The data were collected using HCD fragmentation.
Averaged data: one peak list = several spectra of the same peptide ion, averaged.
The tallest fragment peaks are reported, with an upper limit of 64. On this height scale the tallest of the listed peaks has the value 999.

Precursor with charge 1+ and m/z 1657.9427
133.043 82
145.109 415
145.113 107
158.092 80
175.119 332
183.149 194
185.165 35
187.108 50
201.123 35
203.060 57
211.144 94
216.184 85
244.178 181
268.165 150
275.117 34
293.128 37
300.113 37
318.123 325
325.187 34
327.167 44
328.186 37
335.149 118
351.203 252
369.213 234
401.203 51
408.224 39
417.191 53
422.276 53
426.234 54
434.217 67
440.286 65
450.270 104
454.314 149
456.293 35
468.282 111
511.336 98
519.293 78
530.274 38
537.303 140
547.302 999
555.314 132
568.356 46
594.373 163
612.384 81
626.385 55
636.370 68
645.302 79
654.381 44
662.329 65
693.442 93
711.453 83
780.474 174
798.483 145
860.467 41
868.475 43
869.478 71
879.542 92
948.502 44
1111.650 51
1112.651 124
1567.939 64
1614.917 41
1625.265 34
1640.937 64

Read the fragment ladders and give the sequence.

Since the precursor at m/z 1657.9427 has charge 1+, its neutral mass is 1656.935 Da.

y ladder, starting at 19.018 for water plus a proton, read from the C-terminus:
y1 175.119: +156.101 = R
y ion 335.149: +160.030 = tentatively C + G, order unknown
y ion 434.217: +99.068 = V
y ion 547.302: +113.085 = L/I
y ion 662.329: +115.027 = D
y ion 860.467: +198.138 = perhaps V + V
Delta (MH+ - last y): 797.48 = unidentified residues

For the b series, read from the N-terminus and start from a proton (1.007):
b1 244.178: +243.171 = V with the terminal +144.10
b3 454.314: +210.136 = tentatively L/I + P, order unknown
b4 511.336: +57.022 = G
b5 612.384: +101.048 = T
b6 711.453: +99.069 = V
b7 798.483: +87.030 = S
b ion 1111.650: +313.167 = unidentified residues

Partial sequence: [iTRAQ4plex]-V{210.136}GTVS{198.138}DLV{160.030}R. Read L as L or I.

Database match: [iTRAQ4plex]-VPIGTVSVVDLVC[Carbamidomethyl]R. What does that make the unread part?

Gap 210.136 -> PI (210.137)
Gap 198.138 -> VV (198.137)
Gap 160.030 -> C[Carbamidomethyl] (160.031)
The whole peptide comes to 1656.935 Da, against 1656.935 measured.

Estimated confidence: 0.99
Matched peaks:
133.043 → C(cam) immonium
145.109 → tag ion
175.119 → y1
216.184 → a1
244.178 → b1
268.165 → int(PIG)
328.186 → int(VDL)
335.149 → y2
369.213 → int(PIGT)
401.203 → int(SVVD)
434.217 → y3
454.314 → b3
468.282 → int(PIGTV)
511.336 → b4
547.302 → y4
555.314 → int(PIGTVS)
612.384 → b5
662.329 → y5
711.453 → b6
780.474 → b7-H2O
798.483 → b7
860.467 → y7
879.542 → b8-H2O
1111.650 → b10